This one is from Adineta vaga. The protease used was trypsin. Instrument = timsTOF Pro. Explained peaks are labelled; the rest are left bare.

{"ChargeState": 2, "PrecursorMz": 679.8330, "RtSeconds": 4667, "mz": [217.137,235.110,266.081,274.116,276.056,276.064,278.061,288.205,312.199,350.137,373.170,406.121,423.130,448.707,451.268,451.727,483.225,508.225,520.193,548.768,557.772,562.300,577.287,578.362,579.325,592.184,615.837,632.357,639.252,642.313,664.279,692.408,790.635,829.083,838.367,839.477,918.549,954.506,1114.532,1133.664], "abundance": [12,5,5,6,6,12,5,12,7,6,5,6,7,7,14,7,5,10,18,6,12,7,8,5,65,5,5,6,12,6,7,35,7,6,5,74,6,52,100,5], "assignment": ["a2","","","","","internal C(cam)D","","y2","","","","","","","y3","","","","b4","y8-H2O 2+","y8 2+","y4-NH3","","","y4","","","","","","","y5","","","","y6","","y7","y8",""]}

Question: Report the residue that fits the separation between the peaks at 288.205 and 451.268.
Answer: For a gap of 163.063, the match is tyrosine (Y), with residue mass 163.063.

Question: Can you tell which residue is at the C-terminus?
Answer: R = arginine.

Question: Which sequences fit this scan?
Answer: LMC(cam)DFIQYLR - 99%

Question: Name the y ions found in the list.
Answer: y2, y3, y4, y5, y6, y7 and y8.